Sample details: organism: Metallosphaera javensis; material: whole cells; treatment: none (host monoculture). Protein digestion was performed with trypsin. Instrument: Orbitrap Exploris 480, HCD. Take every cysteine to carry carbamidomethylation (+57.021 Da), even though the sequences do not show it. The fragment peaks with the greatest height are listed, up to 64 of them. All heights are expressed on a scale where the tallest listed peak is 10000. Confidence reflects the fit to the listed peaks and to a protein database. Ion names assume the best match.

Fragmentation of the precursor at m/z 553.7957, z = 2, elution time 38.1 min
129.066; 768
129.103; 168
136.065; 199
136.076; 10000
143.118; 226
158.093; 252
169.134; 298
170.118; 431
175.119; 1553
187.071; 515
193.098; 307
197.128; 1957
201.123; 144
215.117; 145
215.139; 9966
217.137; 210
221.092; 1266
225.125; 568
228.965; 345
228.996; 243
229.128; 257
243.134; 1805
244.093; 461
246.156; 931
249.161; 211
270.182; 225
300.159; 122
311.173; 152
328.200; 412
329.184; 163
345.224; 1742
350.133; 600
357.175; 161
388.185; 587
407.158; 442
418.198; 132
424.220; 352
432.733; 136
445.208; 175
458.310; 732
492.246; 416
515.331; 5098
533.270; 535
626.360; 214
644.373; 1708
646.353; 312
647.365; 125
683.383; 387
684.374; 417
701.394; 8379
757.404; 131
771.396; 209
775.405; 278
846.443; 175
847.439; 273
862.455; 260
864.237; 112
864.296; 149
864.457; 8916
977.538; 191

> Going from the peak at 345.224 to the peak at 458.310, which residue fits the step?
Measured gap 113.086 versus residue mass 113.084: a match to leucine or isoleucine (L/I).

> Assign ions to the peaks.
175.119 -> y1, 246.156 -> y2, 345.224 -> y3, 458.310 -> y4, 515.331 -> y5, 644.373 -> y6, 701.394 -> y7, 864.457 -> y8, 432.733 -> y8^2, 977.538 -> y9, 243.134 -> b2, 158.093 -> y1-NH3, 229.128 -> y2-NH3, 328.200 -> y3-NH3, 626.360 -> y6-H2O, 683.383 -> y7-H2O, 684.374 -> y7-NH3, 846.443 -> y8-H2O, 847.439 -> y8-NH3, 424.220 -> y8-NH3^2, 225.125 -> b2-H2O, 388.185 -> b3-H2O, 445.208 -> b4-H2O, 215.139 -> a2, 187.071 -> internal GE, 193.098 -> internal YG-CO, 221.092 -> internal YG, 244.093 -> internal GEG, 270.182 -> internal GIV, 350.133 -> internal YGE, 357.175 -> internal GEGI, 407.158 -> internal YGEG, 136.076 -> Imm-Y

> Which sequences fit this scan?
EIYGEGIVAR
Estimated probability: 99%

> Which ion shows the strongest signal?
Assignment for m/z 136.076: Imm-Y, i.e. the immonium ion of tyrosine.

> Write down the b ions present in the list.
b2.